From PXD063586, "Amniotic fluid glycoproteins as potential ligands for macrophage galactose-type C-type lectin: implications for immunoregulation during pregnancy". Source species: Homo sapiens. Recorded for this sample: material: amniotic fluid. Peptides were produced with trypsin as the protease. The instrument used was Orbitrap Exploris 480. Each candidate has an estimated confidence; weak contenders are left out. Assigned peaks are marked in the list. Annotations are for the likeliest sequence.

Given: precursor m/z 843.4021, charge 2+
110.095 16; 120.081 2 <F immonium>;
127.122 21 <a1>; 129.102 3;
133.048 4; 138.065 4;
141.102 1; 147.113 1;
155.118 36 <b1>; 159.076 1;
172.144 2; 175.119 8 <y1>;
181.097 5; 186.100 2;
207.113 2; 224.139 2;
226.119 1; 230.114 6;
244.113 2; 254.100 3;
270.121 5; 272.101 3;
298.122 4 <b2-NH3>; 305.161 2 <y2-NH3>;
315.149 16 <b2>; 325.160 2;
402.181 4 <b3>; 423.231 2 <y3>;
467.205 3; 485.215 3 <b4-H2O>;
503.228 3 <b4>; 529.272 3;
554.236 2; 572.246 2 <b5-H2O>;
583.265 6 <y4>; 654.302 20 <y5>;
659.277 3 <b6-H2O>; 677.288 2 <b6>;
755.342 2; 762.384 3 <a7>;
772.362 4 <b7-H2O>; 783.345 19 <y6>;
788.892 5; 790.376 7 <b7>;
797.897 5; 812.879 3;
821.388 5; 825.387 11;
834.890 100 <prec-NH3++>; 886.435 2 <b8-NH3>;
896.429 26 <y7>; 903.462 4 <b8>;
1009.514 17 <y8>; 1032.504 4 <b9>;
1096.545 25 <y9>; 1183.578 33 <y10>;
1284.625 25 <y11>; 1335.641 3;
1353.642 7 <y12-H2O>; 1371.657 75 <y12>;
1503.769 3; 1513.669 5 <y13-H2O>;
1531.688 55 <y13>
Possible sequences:
* (+26)-KC(cam)STSSLLEAC(cam)TFR | 85%
Modified residues: an acetaldehyde adduct on the N-terminus, carbamidomethylation on C2 and carbamidomethylation on C11; Monoisotopic mass: 1684.7913 Da; Mass error: -1.0 ppm; Matched intensity: 83%; Cleavages seen: 12 of 13; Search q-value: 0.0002